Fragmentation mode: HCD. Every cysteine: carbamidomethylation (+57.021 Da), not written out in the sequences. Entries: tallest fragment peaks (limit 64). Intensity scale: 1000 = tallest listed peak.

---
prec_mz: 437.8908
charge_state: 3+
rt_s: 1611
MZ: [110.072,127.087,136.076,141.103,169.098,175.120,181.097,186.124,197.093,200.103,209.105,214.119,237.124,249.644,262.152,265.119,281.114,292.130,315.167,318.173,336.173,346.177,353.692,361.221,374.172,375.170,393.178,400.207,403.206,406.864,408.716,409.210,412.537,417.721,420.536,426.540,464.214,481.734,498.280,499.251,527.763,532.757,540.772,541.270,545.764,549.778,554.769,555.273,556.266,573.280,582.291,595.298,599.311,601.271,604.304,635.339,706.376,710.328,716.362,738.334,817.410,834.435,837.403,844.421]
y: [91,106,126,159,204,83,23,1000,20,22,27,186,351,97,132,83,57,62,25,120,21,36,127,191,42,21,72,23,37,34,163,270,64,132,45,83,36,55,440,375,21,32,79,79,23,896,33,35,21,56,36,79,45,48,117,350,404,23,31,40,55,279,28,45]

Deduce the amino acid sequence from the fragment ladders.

The precursor has m/z 437.8908 and charge 3+, which gives a neutral mass of 1310.651 Da.

y ladder (C-terminus first), start = water + proton (19.018):
y1 175.120: +156.102 = R
y2 262.152: +87.032 = S
y3 361.221: +99.069 = V
y4 498.280: +137.059 = H
y5 635.339: +137.059 = H
y6 706.376: +71.037 = A
y7 834.435: +128.059 = Q
Intact peptide (MH+) less the final y ion: 477.22 = a gap of unknown composition

b ions in order from the N-terminus, measured from a proton (1.007):
b2 214.119: +213.112 = maybe G + R, or N + V; order not shown
b3 315.167: +101.048 = T

Between the cleavages of b 315.167 and y 834.435, by the precursor mass: 163.06 = Y

Together the steps give <gap 213.112>TYQAHHVSR, with each open stretch written as its mass.

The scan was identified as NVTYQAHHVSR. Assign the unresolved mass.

213.112: NV, 213.111 by calculation
Total: 1310.648 Da calculated, 1310.651 Da from the precursor.

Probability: 99%
Ion assignments: 175.12 (y1) | 262.15 (y2) | 361.22 (y3) | 498.28 (y4) | 249.64 (y4^2) | 635.34 (y5) | 318.17 (y5^2) | 706.38 (y6) | 353.69 (y6^2) | 834.44 (y7) | 417.72 (y7^2) | 499.25 (y8^2) | 549.78 (y9^2) | 599.31 (y10^2) | 214.12 (b2) | 315.17 (b3) | 817.41 (y7-NH3) | 408.72 (y7-H2O^2) | 409.21 (y7-NH3^2) | 540.77 (y9-H2O^2) | 541.27 (y9-NH3^2) | 197.09 (b2-NH3) | 186.12 (a2) | 200.10 (int QA) | 209.11 (int AH) | 237.12 (int TY-CO) | 265.12 (int TY) | 292.13 (int YQ) | 375.17 (int TYQ-H2O) | 393.18 (int TYQ) | 464.21 (int TYQA) | 110.07 (immonium H) | 136.08 (immonium Y)